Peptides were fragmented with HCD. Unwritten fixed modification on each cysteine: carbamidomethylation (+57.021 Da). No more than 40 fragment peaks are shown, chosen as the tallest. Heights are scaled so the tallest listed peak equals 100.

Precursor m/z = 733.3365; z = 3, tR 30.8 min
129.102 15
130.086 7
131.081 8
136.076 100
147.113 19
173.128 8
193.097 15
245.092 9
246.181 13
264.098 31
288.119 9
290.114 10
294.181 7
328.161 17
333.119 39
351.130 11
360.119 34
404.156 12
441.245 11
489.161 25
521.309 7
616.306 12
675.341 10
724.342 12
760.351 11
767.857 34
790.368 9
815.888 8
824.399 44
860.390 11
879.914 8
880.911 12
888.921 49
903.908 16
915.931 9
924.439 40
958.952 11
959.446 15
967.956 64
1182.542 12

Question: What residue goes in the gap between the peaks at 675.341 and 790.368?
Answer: It works out to 115.027, which fits aspartate (D) (residue mass 115.027).

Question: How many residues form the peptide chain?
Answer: 19 residues in total.

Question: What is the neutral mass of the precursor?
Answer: 2196.988 Da, which is the difference m/z − 1.00728 multiplied by 3.

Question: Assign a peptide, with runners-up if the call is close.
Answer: [Carbamyl]-GYSAELSSEGIRDDRNEEK - 99%

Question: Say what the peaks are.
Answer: {"129.102": "y1-H2O", "130.086": "y1-NH3", "136.076": "immonium Y", "147.113": "y1", "264.098": "b2", "288.119": "internal SAE", "333.119": "b3-H2O", "351.130": "b3", "404.156": "b4-H2O", "616.306": "y10 2+", "675.341": "y5", "724.342": "y12 2+", "767.857": "y13 2+", "790.368": "y6", "815.888": "y14-NH3 2+", "824.399": "y14 2+", "879.914": "y15-H2O 2+", "888.921": "y15 2+", "915.931": "y16-NH3 2+", "924.439": "y16 2+", "958.952": "y17-H2O 2+", "959.446": "y17-NH3 2+", "967.956": "y17 2+"}

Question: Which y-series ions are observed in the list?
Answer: y1, y5, y6, y10, y12, y13, y14, y15, y16 and y17.